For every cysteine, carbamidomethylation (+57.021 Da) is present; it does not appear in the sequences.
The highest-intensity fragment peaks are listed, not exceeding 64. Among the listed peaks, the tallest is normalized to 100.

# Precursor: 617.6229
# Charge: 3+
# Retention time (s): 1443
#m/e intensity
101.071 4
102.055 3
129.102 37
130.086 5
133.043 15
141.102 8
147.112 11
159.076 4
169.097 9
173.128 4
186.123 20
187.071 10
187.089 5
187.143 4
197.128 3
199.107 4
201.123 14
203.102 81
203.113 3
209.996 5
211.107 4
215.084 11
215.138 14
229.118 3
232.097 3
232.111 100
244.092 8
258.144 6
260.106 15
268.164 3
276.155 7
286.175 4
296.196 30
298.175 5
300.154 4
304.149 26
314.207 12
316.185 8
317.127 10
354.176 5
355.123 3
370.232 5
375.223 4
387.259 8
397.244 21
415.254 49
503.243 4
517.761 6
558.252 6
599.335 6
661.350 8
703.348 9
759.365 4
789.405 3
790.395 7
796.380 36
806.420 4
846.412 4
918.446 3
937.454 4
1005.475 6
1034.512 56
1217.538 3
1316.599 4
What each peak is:
  147.112 y1
  276.155 y2
  375.223 y3
  661.350 y6
  790.395 y7
  937.454 y8
  1034.512 y9
  517.761 y9^2
  703.348 y13^2
  796.380 y15^2
  260.106 b2
  317.127 b3
  129.102 y1-H2O
  130.086 y1-NH3
  258.144 y2-H2O
  759.365 y14-NH3^2
  133.043 a1
  232.111 a2
  244.092 int GEG
  101.071 imm Q
  102.055 imm E
Sequence: CVGEGEGKPFEGTQVEK
Posterior probability: 99%
Close rivals: none
Mods: only the fixed ones
Chemical formula: C78H123N21O29S
Theoretical neutral mass: 1849.8516 Da
Error: -2.6 ppm
Matched intensity: 45%
Bond coverage: 10 of 16
Precursor neutral mass: 1849.847 Da

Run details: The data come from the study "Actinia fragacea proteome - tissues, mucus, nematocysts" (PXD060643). The origin of the sample is Actinia fragacea. Proteins were cut into peptides with trypsin. Instrument: Q Exactive HF; fragmentation: HCD.